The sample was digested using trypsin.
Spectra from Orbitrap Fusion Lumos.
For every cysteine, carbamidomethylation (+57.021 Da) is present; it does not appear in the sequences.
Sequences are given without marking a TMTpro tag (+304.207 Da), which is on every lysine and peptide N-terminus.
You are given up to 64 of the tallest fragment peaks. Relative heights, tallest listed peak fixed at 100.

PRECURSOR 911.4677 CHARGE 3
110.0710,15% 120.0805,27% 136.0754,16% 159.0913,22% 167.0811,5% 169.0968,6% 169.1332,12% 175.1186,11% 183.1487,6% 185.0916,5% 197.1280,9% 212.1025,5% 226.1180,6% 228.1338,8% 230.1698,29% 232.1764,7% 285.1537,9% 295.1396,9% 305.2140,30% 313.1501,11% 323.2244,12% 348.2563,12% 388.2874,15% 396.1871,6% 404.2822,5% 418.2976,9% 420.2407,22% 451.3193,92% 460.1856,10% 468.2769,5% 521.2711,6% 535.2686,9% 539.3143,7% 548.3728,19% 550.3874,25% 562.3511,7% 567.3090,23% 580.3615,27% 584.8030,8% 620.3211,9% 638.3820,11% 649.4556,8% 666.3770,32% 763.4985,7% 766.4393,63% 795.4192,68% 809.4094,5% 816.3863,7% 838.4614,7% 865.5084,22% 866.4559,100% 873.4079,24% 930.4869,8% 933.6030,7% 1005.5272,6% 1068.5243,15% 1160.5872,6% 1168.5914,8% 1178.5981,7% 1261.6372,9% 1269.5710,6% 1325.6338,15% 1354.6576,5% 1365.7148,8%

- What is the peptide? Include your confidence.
  DFVEAPSQM[Oxidation]LENWVWEK (almost certain)

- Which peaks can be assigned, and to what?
  m/z 451.3193: y1
m/z 580.3615: y2
m/z 766.4393: y3
m/z 865.5084: y4
m/z 420.2407: b1
m/z 567.3090: b2
m/z 666.3770: b3
m/z 795.4192: b4
m/z 866.4559: b5
m/z 1178.5981: b8
m/z 1325.6338: b9
m/z 562.3511: y2-H2O
m/z 1160.5872: b8-H2O
m/z 1261.6372: b9-CH4SO
m/z 539.3143: a2
m/z 638.3820: a3
m/z 838.4614: a5
m/z 167.0811: int PS-H2O
m/z 169.0968: int AP
m/z 185.0916: int PS
m/z 295.1396: int PSQ-H2O
m/z 313.1501: int PSQ
m/z 460.1856: int PSQM[Oxidation]
m/z 120.0805: imm. F
m/z 159.0913: imm. W
m/z 305.2140: intact tag
Likely co-fragmented peptide: YM[Oxidation]NSGPVVAM[Oxidation]VWEGLNVVK [z=3] - y2 550.3874, y3 649.4556, y4 763.4985, b4 816.3863, b5 873.4079, y6 933.6030, b8 1168.5914